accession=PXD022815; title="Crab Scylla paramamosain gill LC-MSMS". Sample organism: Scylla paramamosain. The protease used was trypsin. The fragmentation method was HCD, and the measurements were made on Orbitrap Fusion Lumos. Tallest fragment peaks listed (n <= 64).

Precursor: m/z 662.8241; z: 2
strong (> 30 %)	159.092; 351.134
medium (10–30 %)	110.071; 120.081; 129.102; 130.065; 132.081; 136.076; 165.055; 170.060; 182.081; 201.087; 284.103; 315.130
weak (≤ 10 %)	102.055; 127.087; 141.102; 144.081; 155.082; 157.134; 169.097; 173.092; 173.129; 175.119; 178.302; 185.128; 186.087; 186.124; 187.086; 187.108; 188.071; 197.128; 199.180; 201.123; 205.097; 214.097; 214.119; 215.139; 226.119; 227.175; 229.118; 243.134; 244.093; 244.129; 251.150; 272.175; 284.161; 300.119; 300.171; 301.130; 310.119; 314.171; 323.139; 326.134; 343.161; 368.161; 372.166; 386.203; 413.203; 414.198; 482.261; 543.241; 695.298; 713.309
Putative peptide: AENVESTLIWY
Estimated confidence: strong
Other contenders: nothing close
Molecular formula: C61H89N13O20
Monoisotopic mass: 1323.6347 Da
Mass error: -0.8 ppm
Cleavages seen: 6 of 10
Precursor neutral mass: 1323.634 Da
Termini: one end was not made by the enzyme
Fragment matches: imm(E) (102.055) | imm(Y) (136.076) | imm(W) (159.092) | a2 (173.092) | y1 (182.081) | b2 (201.087) | b3 (315.130) | internal-ENV (343.161) | y2 (368.161) | a4 (386.203) | b4 (414.198) | b5 (543.241) | b7-18 (713.309)